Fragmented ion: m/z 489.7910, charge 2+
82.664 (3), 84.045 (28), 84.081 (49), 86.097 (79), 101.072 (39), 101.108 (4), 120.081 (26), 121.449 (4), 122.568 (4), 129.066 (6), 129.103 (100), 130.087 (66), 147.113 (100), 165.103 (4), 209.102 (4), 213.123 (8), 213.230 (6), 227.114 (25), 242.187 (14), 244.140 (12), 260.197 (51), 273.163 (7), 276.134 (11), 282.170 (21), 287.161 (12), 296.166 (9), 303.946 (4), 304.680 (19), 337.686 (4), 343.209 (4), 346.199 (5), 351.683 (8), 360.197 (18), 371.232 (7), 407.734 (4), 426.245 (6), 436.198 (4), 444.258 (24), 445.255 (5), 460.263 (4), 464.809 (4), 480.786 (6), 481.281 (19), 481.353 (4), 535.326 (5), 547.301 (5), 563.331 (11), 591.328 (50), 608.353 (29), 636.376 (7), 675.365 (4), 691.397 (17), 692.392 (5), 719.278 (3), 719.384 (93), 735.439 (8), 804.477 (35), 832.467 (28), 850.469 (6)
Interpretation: SRVTFQLK
Probability correct: 99%
PTMs: none; Calculated mass: 977.5658 Da; Precursor mass error: +1.7 ppm; Explained intensity: 84%; Bond coverage: 6 of 7; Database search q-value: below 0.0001; Precursor neutral mass: 977.567 Da
Assigned peaks: 147.113 [y1], 260.197 [y2], 535.326 [y4], 636.376 [y5], 735.439 [y6], 244.140 [b2], 343.209 [b3], 444.258 [b4], 591.328 [b5], 296.166 [b5++], 719.384 [b6], 360.197 [b6++], 832.467 [b7], 129.103 [y1-H2O], 130.087 [y1-NH3], 242.187 [y2-H2O], 371.232 [y3-NH3], 227.114 [b2-NH3], 426.245 [b4-H2O], 287.161 [b5-H2O++], 351.683 [b6-NH3++], 407.734 [b7-H2O++], 563.331 [a5], 804.477 [a7], 480.786 [precursor-H2O++], 481.281 [precursor-NH3++], 276.134 [int FQ], 84.045 [imm(Q-NH3)], 84.081 [imm(K-NH3)], 86.097 [imm(L/I)], 101.072 [imm(Q)], 101.108 [imm(K)], 120.081 [imm(F)]

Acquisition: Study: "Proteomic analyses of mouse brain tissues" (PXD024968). The sample was taken from Mus musculus. Proteolysis: trypsin. Fragmentation by HCD; spectra measured on Q Exactive HF.